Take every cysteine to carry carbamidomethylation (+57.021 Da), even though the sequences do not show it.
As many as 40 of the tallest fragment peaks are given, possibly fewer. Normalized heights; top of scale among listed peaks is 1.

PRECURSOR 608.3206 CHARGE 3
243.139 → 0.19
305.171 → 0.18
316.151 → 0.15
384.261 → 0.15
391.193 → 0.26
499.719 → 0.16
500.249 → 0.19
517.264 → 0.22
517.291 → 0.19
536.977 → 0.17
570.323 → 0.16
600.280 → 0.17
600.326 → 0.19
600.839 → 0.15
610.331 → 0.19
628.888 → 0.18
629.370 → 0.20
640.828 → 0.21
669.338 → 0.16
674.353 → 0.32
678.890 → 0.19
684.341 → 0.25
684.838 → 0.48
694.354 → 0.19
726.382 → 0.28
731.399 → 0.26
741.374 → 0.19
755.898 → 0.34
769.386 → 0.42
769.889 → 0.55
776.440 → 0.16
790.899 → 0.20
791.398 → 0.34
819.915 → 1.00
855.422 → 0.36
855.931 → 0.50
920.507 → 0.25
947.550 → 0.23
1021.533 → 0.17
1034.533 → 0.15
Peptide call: AITGLSMGGHGALYLSFK 90%
Mods: none | Error: -2.6 ppm | Explained intensity: 27% | Bond coverage: 5 of 17 | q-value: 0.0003 | Observed mass: 1821.940 Da | Order not shown by the fragments: A1-I2, G4-L5, G8-K18
Peaks accounted for: {"819.92": "y16^2+", "769.89": "y15^2+ 13C", "769.39": "y15^2+", "674.35": "b7", "684.34": "y13^2+", "640.83": "y12^2+"}

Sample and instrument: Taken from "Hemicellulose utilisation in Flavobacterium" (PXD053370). Species of origin: Flavobacterium sp. F52. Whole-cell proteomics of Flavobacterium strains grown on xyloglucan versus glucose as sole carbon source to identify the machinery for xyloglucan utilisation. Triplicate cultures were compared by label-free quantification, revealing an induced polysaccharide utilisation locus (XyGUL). Cultures harvested at mid-late growth, lysed by boiling in LDS buffer, single SDS-PAGE gel band excised, reduced/alkylated, trypsin digested; nanoLC-ESI-MS/MS on Orbitrap Fusion, 60 min gradient, 25 cm column; MaxQuant LFQ. Cleaved with trypsin. Mass spectrometer: Orbitrap Fusion.